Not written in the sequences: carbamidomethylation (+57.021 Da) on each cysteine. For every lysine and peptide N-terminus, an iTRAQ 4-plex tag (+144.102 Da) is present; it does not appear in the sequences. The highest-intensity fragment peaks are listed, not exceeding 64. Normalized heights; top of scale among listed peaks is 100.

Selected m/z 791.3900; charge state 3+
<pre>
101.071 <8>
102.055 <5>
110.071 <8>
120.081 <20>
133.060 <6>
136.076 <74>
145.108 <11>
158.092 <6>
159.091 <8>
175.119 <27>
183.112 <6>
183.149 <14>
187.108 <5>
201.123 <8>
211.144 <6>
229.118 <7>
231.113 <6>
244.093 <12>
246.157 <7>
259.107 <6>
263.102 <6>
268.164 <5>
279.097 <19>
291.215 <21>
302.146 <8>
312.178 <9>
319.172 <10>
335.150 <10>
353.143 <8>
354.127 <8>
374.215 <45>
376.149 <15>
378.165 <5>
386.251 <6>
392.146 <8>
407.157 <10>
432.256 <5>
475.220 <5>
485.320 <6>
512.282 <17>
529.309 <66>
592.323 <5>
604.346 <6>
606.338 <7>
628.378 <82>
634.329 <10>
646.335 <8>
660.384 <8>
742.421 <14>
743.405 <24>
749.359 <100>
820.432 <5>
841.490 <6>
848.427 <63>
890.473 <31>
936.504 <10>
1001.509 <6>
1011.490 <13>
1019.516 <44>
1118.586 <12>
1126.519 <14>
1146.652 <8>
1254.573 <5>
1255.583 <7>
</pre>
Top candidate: TQPYDVYDQVEFDVPIGSR
Certainty: 99%
Monoisotopic mass: 2371.1454 Da
Error: +1.2 ppm
Intensity explained: 83%
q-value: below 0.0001
Species: Mus musculus
Observed mass: 2371.148 Da
Residues the ladder does not order: P3-Y4, G17-S18
Assignments: 175.119 y1 | 319.172 y3 | 432.256 y4 | 529.309 y5 | 628.378 y6 | 743.405 y7 | 890.473 y8 | 1019.516 y9 | 1118.586 y10 | 246.157 b1 | 374.215 b2 | 634.329 b4 | 749.359 b5 | 848.427 b6 | 1011.490 b7 | 1126.519 b8 | 1254.573 b9 | 158.092 y1-17 | 302.146 y3-17 | 512.282 y5-17 | 1001.509 y9-18 | 606.338 a4 | 820.432 a6 | 183.149 int. PI-28 | 201.123 int. VE-28 | 211.144 int. PI | 229.118 int. VE | 244.093 int. DQ | 263.102 int. FD | 268.164 int. PIG | 279.097 int. YD | 376.149 int. PYD | 378.165 int. YDV | 392.146 int. EFD | 407.157 int. YDQ | 475.220 int. PYDV | 101.071 Q immonium | 102.055 E immonium | 120.081 F immonium | 136.076 Y immonium | 145.108 cleaved tag | 1255.583 b9 13C

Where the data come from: The sample analysed here came from Mus musculus. The sample: material: sperm; itraq mix: Cmtm4 knockout and wild type. The protein sample was treated with trypsin for digestion. Run on Q Exactive.